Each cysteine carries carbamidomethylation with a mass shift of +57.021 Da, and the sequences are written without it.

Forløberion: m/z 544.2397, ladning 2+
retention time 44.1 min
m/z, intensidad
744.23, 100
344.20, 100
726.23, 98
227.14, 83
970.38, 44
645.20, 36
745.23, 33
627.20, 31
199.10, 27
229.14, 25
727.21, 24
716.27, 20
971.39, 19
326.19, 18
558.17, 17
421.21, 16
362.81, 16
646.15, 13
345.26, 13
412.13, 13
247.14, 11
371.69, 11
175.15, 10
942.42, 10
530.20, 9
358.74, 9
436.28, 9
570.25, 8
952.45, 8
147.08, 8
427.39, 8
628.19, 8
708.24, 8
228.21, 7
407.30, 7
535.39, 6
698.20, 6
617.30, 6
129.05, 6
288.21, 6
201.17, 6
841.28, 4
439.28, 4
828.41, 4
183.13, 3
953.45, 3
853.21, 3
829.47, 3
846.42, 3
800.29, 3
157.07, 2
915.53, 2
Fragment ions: y2 = 247.14 | y3 = 344.20 | y5 = 530.20 | b2 = 175.15 | b4 = 421.21 | b5 = 558.17 | b6 = 645.20 | b7 = 744.23 | b8 = 841.28 | b9 = 970.38 | y2-H2O = 229.14 | y3-H2O = 326.19 | b2-H2O = 157.07 | b3-H2O = 288.21 | b6-H2O = 627.20 | b7-H2O = 726.23 | b9-H2O = 952.45 | a2 = 147.08 | a6 = 617.30 | a7 = 716.27 | a9 = 942.42 | p-H2O++ = 535.39 | b6-H2O iso1 = 628.19 | b6 iso1 = 646.15 | b7-H2O iso1 = 727.21 | b7 iso1 = 745.23 | b9-H2O iso1 = 953.45 | b9 iso1 = 971.39
First choice: SSMDHSVPEV
Probability: 99%
Molecular formula: C44H70N12O18S; Precursor error: -0.3 ppm; Source protein: Sdcbp protein (sdcbp2, Q803J6); Organism: Danio rerio

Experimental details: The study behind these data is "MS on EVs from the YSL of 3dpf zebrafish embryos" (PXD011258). Organism: Danio rerio. Experimental condition: material: extracellular vesicles. The digestion used trypsin. MS/MS on LTQ Orbitrap, fragmentation by HCD. Low-resolution MS/MS; allow 0.5 m/z on fragment masses.